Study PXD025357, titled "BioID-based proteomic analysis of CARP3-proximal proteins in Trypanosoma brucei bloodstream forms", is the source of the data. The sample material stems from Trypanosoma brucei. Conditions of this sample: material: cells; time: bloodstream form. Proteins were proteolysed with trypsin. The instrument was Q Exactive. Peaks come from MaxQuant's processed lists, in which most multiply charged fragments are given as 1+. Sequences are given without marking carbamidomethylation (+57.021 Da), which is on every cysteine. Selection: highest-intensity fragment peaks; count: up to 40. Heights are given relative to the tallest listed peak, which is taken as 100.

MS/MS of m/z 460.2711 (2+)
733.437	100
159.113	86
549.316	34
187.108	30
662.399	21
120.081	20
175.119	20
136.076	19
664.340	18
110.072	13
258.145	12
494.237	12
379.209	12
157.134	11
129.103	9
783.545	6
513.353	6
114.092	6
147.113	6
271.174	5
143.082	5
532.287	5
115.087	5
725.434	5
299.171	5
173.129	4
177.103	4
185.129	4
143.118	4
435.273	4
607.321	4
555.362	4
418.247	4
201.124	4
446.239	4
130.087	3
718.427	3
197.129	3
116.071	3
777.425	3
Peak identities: 175.12: y1 +R | 435.27: y3 +FI | 549.32: y4 +N | 662.40: y5 +I | 733.44: y6 +A | 187.11: b2 +SV | 258.15: b3 +A | 271.17: y2-NH3 | 418.25: y3-NH3 | 532.29: y4-NH3 | 159.11: a2 | 157.13: internal-AI-CO | 185.13: internal-AI | 299.17: internal-AIN | 446.24: internal-AINF | 120.08: Imm-F
Top candidate: SVAINFIR
Assignment confidence: confident, 99%
Modifications: none | Bond coverage: 5 of 7 | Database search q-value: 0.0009 | From protein: Kinesin, putative (Tb11.01.5490, Q382E5) | Protein positions: 480-487 | Protein's organism: Trypanosoma brucei | Stretches of unproven order: S1-V2, F6-I7